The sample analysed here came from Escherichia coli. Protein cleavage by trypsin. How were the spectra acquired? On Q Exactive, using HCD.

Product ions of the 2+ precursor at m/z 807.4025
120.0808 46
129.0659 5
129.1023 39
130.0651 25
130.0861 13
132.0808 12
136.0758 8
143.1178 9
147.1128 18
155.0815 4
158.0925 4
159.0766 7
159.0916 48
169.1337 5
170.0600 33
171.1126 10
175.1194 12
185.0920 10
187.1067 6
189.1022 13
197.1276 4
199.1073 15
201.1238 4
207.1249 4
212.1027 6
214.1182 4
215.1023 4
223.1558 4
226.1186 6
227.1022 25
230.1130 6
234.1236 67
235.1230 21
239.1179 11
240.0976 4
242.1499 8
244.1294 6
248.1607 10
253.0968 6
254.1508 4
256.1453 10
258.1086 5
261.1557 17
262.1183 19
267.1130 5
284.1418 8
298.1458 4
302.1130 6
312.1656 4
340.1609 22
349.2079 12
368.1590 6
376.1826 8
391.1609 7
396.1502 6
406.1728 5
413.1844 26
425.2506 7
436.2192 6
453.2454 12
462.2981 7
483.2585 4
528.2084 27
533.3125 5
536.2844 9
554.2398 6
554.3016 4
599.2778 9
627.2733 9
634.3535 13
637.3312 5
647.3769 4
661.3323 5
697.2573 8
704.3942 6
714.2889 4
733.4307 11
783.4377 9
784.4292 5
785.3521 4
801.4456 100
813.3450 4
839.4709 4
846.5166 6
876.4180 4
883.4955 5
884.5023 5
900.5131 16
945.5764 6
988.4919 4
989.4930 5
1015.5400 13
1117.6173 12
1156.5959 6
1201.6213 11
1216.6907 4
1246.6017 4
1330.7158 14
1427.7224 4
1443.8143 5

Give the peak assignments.
147.1128 = y1, 248.1607 = y2, 349.2079 = y3, 462.2981 = y4, 647.3769 = y6, 704.3942 = y7, 801.4456 = y8, 900.5131 = y9, 1015.5400 = y10, 1201.6213 = y11, 1427.7224 = y13, 284.1418 = b2, 413.1844 = b3, 714.2889 = b5, 813.3450 = b6, 129.1023 = y1-H2O, 130.0861 = y1-NH3, 783.4377 = y8-H2O, 784.4292 = y8-NH3, 883.4955 = y9-NH3, 256.1453 = a2, 212.1027 = int PGG, 254.1508 = int VPG, 340.1609 = int PGGQ, 453.2454 = int PGGQL, 528.2084 = int PEWD, 627.2733 = int PEWDV, 159.0916 = immonium W, 884.5023 = y9-NH3 M+1

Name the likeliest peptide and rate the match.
{"WPEWDVPGGQLTTK": 0.99}
Probable co-eluting peptide: IGTTGAIQPHINVGDVLVTTASVR (3+, m/z 807.12): 171.1126 = b2, 175.1194 = y1, 634.3535 = y6, 945.5764 = y9, 1117.6173 = y11, 1216.6907 = y12, 1443.8143 = y14